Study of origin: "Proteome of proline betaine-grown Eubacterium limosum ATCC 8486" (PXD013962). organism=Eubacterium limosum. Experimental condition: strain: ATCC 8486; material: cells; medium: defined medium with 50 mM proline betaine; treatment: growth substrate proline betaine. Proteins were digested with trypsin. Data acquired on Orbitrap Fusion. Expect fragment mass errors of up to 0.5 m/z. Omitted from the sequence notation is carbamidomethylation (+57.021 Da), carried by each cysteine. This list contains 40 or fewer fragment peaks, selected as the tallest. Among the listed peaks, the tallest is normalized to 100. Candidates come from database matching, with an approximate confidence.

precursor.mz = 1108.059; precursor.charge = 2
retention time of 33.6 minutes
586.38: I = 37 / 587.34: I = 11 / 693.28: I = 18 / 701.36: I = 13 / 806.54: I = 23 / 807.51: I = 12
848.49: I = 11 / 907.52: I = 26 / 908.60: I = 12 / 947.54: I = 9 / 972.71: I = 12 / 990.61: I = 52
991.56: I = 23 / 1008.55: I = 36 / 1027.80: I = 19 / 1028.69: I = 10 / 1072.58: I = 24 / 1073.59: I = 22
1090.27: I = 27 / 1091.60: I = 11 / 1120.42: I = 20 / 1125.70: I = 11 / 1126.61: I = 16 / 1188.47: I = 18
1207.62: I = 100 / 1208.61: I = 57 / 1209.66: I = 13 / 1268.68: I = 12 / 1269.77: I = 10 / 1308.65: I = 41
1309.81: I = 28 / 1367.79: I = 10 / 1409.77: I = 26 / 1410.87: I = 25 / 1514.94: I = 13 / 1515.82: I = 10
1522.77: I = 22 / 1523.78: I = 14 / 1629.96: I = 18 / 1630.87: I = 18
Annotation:
586.38  y5
701.36  y6
848.49  y7
947.54  y8
1207.62  y10
1308.65  y11
1409.77  y12
1522.77  y13
1072.58  y18^2+
693.28  b6
806.54  b7
907.52  b8
1008.55  b9
1268.68  b11
1367.79  b12
1514.94  b13
1629.96  b14
990.61  b9-18
587.34  y5 13C
807.51  b7 13C
908.60  b8 13C
991.56  b9-18 13C
1208.61  y10 13C
1269.77  b11 13C
1309.81  y11 13C
1410.87  y12 13C
1515.82  b13 13C
1523.78  y13 13C
1630.87  b14 13C
Proposed peptides:
1) AHELELLTTPYVFDPDQAR (confidence 99%)
Modifications: none | Molecular formula: C100H151N25O32 | Monoisotopic mass: 2214.0957 Da | Intensity explained: 80% | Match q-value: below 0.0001 | Order not shown by the fragments: H2-L6, P10-Y11, P15-R19